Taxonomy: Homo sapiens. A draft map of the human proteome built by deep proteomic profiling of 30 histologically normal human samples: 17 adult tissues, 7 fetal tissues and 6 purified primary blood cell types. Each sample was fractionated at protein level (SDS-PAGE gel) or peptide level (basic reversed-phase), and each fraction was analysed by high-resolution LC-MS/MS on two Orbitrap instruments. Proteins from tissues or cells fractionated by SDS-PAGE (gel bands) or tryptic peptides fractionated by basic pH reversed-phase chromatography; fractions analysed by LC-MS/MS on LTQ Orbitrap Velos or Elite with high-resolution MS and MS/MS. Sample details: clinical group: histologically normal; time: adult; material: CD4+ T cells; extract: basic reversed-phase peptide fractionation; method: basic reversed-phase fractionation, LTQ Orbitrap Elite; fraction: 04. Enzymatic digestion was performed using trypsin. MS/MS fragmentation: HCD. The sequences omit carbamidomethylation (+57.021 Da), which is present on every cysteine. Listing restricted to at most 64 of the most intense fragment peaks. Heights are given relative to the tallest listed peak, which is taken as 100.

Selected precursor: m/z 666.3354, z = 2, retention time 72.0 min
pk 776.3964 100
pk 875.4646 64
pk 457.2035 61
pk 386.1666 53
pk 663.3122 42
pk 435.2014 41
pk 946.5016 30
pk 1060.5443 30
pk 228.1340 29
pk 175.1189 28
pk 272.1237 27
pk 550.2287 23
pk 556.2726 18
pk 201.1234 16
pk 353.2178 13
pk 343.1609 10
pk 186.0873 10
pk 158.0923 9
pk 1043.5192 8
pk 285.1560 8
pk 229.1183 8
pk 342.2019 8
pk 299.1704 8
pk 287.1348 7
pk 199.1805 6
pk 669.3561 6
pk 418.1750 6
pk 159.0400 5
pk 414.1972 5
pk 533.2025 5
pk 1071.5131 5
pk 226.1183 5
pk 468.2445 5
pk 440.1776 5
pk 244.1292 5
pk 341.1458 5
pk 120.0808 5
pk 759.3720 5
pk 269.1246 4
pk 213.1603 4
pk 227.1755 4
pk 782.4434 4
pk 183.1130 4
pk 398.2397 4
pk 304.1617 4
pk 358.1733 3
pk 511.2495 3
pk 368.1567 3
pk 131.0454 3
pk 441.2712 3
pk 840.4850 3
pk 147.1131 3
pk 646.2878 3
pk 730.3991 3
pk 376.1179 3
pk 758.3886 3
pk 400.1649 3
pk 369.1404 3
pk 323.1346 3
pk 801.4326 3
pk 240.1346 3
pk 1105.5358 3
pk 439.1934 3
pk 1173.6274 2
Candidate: [+43.0058]-DINAVLIDMER
Confidence: firm
Molecular formula: C55H94N16O20S; Calculated mass: 1330.6551 Da; Intensity explained: 89%; Bond coverage: 10 of 10; Organism: Homo sapiens; Precursor neutral mass: 1330.656 Da; Stretches of unproven order: none
Identified fragments: 175.1189 [y1], 304.1617 [y2], 435.2014 [y3], 550.2287 [y4], 663.3122 [y5], 776.3964 [y6], 875.4646 [y7], 946.5016 [y8], 1060.5443 [y9], 1173.6274 [y10], 159.0400 [b1], 272.1237 [b2], 386.1666 [b3], 457.2035 [b4], 556.2726 [b5], 669.3561 [b6], 782.4434 [b7], 158.0923 [y1-NH3], 287.1348 [y2-NH3], 418.1750 [y3-NH3], 533.2025 [y4-NH3], 646.2878 [y5-NH3], 758.3886 [y6-H2O], 759.3720 [y6-NH3], 1043.5192 [y9-NH3], 368.1567 [b3-H2O], 369.1404 [b3-NH3], 439.1934 [b4-H2O], 440.1776 [b4-NH3], 131.0454 [a1], 244.1292 [a2], 358.1733 [a3], 186.0873 [internal-NA], 199.1805 [internal-LI-CO], 201.1234 [internal-ID-CO], 213.1603 [internal-VL], 227.1755 [internal-LI], 228.1340 [internal-IN], 229.1183 [internal-ID], 285.1560 [internal-NAV], 299.1704 [internal-INA], 342.2019 [internal-LID], 376.1179 [internal-DME], 398.2397 [internal-INAV], 441.2712 [internal-VLID]